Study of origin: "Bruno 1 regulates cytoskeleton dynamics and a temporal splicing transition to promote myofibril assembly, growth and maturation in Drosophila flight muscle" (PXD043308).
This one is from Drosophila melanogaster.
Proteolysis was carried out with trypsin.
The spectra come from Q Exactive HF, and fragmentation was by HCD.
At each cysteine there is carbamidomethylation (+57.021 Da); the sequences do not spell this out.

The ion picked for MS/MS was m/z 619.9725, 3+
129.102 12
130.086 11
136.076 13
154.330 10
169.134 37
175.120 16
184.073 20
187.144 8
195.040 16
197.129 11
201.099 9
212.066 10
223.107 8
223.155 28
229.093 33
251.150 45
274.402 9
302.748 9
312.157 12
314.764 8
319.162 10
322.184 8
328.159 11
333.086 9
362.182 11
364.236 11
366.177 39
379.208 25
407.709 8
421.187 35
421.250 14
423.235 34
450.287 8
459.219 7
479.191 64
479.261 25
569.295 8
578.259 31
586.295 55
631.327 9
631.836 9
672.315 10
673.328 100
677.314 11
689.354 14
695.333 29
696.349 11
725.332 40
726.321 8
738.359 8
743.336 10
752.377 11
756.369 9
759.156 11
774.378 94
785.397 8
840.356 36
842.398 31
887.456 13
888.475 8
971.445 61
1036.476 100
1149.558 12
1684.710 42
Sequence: VEHISEFELTSYTFR (prob. 0.99)
Monoisotopic mass: 1856.8945 Da | Precursor error: +0.6 ppm | Explained intensity: 39% | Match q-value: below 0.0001 | Protein match: Presequence protease, mitochondrial (CG3107, Q9V9E3) | Residues: 78-92 | Taxon: Drosophila melanogaster | Precursor neutral mass: 1856.896 Da
Labelled peaks: 673.328 -> y5, 774.378 -> y6, 971.445 -> b8, 586.295 -> y4, 366.177 -> b3, 423.235 -> y3, 842.398 -> b7, 695.333 -> b6, 479.261 -> b4, 175.120 -> y1, 136.076 -> imm(Y), 887.456 -> y7, 328.159 -> y5-H2O++, 677.314 -> b6-H2O, 756.369 -> y6-H2O, 322.184 -> y2, 738.359 -> y12-NH3++